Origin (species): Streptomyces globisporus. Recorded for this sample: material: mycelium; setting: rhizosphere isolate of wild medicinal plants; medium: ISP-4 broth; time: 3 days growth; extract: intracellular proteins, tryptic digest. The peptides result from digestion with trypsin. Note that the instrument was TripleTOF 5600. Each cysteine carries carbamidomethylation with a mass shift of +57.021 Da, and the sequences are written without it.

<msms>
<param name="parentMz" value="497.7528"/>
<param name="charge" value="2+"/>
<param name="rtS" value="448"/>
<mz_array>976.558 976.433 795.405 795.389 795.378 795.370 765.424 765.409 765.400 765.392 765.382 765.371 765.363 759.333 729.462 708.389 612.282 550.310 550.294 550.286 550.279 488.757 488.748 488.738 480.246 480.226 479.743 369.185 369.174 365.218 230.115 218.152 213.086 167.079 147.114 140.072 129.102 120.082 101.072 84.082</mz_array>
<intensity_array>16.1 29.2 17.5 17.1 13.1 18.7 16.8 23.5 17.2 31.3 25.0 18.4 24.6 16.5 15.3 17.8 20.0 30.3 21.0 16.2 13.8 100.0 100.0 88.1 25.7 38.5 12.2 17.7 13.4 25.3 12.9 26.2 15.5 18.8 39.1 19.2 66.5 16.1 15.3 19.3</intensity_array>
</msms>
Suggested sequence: QTGGTGQFAK
Confidence in the match: secure, 99%
Next best: nothing close
Modified residues: none; Precursor error: +3.1 ppm; Bond coverage: 5 of 9; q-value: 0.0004; Protein: Elongation factor G (fusA, A0ABM9GR46); Protein positions: 514-523; Residues whose order the peaks leave open: Q1-T2, G3-T5, G6-Q7
Ions assigned:
84.08,imm(K-NH3)
101.07,a1
120.08,imm(F)
129.10,y1-H2O
147.11,y1
213.09,b2-NH3
218.15,y2
230.12,b2
365.22,y3
488.75,p-H2O++
550.29,y5
612.28,b7-H2O
759.33,b8-H2O
765.39,y8